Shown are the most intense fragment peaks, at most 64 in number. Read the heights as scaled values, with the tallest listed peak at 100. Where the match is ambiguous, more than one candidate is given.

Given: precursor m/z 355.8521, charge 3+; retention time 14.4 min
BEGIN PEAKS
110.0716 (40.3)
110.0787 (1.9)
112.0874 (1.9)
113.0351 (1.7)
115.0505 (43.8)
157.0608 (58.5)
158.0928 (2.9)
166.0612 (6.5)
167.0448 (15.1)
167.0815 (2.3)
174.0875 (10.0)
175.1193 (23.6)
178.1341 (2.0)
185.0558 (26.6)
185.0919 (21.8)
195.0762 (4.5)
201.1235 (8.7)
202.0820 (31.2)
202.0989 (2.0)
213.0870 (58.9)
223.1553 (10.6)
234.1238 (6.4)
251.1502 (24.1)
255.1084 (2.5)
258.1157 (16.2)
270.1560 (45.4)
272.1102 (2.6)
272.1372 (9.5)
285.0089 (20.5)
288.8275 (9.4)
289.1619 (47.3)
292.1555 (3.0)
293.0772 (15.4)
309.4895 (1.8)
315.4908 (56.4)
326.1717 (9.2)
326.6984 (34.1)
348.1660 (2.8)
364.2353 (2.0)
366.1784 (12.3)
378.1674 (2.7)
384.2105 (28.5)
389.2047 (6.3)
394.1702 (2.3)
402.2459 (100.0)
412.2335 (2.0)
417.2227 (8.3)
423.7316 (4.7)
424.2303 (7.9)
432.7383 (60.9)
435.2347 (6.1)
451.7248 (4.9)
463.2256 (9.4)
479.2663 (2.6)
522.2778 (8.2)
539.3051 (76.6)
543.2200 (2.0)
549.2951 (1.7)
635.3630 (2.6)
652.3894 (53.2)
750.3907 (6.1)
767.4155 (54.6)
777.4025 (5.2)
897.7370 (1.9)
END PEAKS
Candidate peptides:
1. SNPDLHLNR, very strong, 99%
PTMs: none | Molecular formula: C44H72N16O15 | Monoisotopic mass: 1064.5363 Da | Precursor error: -1.7 ppm | Intensity explained: 71% | Organism: Homo sapiens
Peak annotations: 110.0716: imm(H), 112.0874: imm(R-NH3), 158.0928: y1-NH3, 174.0875: a2, 175.1193: y1, 185.0558: b2-NH3, 185.0919: int PD-CO, 202.0820: b2, 213.0870: int PD, 223.1553: int LH-CO, 251.1502: int LH, 270.1560: y4 2+, 272.1372: y2-NH3, 288.8275: y7 3+, 289.1619: y2, 326.1717: int PDL, 326.6984: y5 2+, 364.2353: int LHL, 366.1784: int DLH, 384.2105: y6 2+, 402.2459: y3, 423.7316: y7-H2O 2+, 432.7383: y7 2+, 522.2778: y4-NH3, 539.3051: y4, 635.3630: y5-NH3, 652.3894: y5, 750.3907: y6-NH3, 767.4155: y6

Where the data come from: Taxon: Homo sapiens. The spectra were recorded with HCD fragmentation.